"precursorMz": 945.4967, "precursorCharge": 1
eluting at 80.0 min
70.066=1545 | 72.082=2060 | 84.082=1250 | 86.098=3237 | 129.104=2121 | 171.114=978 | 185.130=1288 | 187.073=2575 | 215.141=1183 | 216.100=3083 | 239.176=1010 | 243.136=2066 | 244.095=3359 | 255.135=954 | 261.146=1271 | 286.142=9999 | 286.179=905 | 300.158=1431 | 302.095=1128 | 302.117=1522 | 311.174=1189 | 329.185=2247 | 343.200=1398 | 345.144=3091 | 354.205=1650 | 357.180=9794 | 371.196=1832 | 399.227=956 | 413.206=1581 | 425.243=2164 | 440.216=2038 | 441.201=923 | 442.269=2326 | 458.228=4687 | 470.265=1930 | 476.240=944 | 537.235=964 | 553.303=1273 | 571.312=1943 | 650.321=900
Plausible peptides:
1. GEVALTNEL 99%
Chemical formula: C40H68N10O16
Error: +8.4 ppm
Backbone bonds with an ion: 6 of 8
Source protein: Coiled-coil domain-containing protein 110 (CCDC110, Q8TBZ0)
Organism: Homo sapiens
Stretches of unproven order: G1-E2, E8-L9
Ion assignments:
70.066=1545 ? | 72.082=2060 Imm-V | 84.082=1250 ? | 86.098=3237 Imm-L/I | 129.104=2121 ? | 171.114=978 internal-VA | 185.130=1288 internal-AL | 187.073=2575 b2 | 215.141=1183 internal-LT | 216.100=3083 internal-TN | 239.176=1010 ? | 243.136=2066 y2-H2O | 244.095=3359 internal-NE | 255.135=954 ? | 261.146=1271 y2 | 286.142=9999 b3 | 286.179=905 internal-ALT | 300.158=1431 internal-EVA | 302.095=1128 ? | 302.117=1522 ? | 311.174=1189 ? | 329.185=2247 a4 | 343.200=1398 ? | 345.144=3091 internal-TNE | 354.205=1650 ? | 357.180=9794 b4 | 371.196=1832 ? | 399.227=956 ? | 413.206=1581 ? | 425.243=2164 ? | 440.216=2038 ? | 441.201=923 ? | 442.269=2326 a5 | 458.228=4687 y4-H2O | 470.265=1930 b5 | 476.240=944 y4 | 537.235=964 ? | 553.303=1273 b6-H2O | 571.312=1943 b6 | 650.321=900 ?

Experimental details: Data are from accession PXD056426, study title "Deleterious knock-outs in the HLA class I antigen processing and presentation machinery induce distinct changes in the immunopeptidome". Biological source: Homo sapiens. Sample details: strain: HAP1; material: cultured cells; extract: HLA class I immunopeptides (W6/32 immunoprecipitation). The analysis was done without digesting the sample with a protease. Mass spectrometer: Q Exactive HF. Fragmentation method: HCD.